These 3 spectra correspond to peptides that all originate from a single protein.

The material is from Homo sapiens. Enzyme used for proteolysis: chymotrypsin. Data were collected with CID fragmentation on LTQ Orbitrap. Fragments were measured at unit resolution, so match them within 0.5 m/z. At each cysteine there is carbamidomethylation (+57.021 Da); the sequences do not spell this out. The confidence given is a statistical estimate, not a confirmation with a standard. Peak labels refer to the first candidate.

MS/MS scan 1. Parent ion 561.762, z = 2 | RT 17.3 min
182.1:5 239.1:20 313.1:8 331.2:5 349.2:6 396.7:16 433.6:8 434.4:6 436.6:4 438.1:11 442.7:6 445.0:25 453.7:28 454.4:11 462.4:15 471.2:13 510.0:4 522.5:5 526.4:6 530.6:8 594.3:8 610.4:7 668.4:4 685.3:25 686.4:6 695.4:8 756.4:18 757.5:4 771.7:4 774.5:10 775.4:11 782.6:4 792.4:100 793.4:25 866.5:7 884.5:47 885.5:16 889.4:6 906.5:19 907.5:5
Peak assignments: 182.1 [y1] | 239.1 [y2] | 438.1 [y4] | 594.3 [y5] | 695.4 [y6] | 792.4 [y7] | 396.7 [y7^2+] | 906.5 [y8] | 453.7 [y8^2+] | 331.2 [b3] | 685.3 [b6] | 756.4 [b7] | 884.5 [b8] | 349.2 [y3-18] | 774.5 [y7-18] | 775.4 [y7-17] | 889.4 [y8-17] | 313.1 [b3-18] | 668.4 [b6-17] | 866.5 [b8-18] | 686.4 [b6 iso1] | 757.5 [b7 iso1] | 793.4 [y7 iso1] | 885.5 [b8 iso1] | 907.5 [y8 iso1]
What it could be:
1) DTNPTRAQGY, 0.99

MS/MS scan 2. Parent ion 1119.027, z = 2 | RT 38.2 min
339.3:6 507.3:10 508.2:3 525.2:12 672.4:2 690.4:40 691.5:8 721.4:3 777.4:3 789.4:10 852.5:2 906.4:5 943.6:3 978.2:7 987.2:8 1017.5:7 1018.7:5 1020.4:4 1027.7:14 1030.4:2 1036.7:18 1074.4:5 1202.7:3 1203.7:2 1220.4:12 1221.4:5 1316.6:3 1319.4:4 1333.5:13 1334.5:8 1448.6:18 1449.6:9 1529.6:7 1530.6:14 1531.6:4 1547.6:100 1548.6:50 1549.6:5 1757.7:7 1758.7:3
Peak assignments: 690.4 [y6] | 789.4 [y7] | 1017.5 [y9] | 777.4 [b6] | 906.4 [b7] | 1020.4 [b8] | 1220.4 [b10] | 1333.5 [b11] | 1448.6 [b12] | 1547.6 [b13] | 1757.7 [b15] | 943.6 [b16^2+] | 987.2 [b17^2+] | 1036.7 [b18^2+] | 672.4 [y6-18] | 1074.4 [b9-17] | 1316.6 [b11-17] | 1529.6 [b13-18] | 1530.6 [b13-17] | 691.5 [y6 iso1] | 1018.7 [y9 iso1] | 1221.4 [b10 iso1] | 1334.5 [b11 iso1] | 1449.6 [b12 iso1] | 1531.6 [b13-17 iso1] | 1548.6 [b13 iso1] | 1758.7 [b15 iso1]
What it could be:
1) IDCEKMENAELDVPIQSVF, 0.99

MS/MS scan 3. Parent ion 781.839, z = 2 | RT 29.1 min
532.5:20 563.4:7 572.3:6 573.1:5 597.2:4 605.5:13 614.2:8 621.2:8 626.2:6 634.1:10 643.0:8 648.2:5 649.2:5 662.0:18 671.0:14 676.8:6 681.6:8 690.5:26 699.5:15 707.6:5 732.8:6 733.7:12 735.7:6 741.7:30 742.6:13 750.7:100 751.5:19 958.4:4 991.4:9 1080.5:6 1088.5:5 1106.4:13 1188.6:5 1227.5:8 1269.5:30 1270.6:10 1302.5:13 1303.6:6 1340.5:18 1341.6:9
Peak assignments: 572.3 [y5] | 958.4 [y8] | 1188.6 [y10] | 1302.5 [y11] | 991.4 [b8] | 1106.4 [b9] | 1269.5 [b10] | 1340.5 [b11] | 671.0 [b11^2+] | 643.0 [y11-18^2+] | 1088.5 [b9-18] | 699.5 [b12^2+ or y12-18^2+] | 1270.6 [b10 iso1] | 1303.6 [y11 iso1] | 1341.6 [b11 iso1]
What it could be:
1) FINTERDDDYAGF, 0.99

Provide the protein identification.
Thrombospondin-1 (THBS1, P07996).

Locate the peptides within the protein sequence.
IDCEKMENAELDVPIQSVF (169-187), FINTERDDDYAGF (1013-1025), DTNPTRAQGY (1049-1058).

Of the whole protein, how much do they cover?
42 out of 1170 residues (4%).